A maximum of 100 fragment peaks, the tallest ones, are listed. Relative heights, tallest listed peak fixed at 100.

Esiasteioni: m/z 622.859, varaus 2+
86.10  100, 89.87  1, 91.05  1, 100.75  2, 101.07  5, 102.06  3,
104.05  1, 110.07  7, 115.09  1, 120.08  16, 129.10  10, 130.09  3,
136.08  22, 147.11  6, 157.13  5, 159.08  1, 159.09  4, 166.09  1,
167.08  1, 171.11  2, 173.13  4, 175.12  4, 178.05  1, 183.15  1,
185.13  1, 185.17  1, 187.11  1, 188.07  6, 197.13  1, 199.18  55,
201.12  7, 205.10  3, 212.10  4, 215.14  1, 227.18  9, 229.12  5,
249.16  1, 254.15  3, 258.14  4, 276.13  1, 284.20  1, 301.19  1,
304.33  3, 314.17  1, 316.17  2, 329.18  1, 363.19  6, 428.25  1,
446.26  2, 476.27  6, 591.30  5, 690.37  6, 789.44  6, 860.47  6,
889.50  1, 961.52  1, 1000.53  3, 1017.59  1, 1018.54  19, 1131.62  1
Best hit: LIGTAVVDLSEK
Confidence in the match: 99%
Share of listed intensity explained: 71%
Bonds covered: 10 of 11
Explained peaks:
- y1, 147.11
- y3, 363.19
- y4, 476.27
- y5, 591.30
- y6, 690.37
- y7, 789.44
- y8, 860.47
- y9, 961.52
- y10, 1018.54
- y11, 1131.62
- b2, 227.18
- b3, 284.20
- y1-H2O, 129.10
- y1-NH3, 130.09
- y2-H2O, 258.14
- y10-H2O, 1000.53
- a2, 199.18
- internal GT, 159.08
- internal IG, 171.11
- internal LS-CO, 173.13
- internal LS, 201.12
- internal DL, 229.12
- internal VVD, 314.17
- internal GTAV, 329.18
- immonium L/I, 86.10
- immonium E, 102.06

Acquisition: Digested with trypsin. The instrument used was Q Exactive.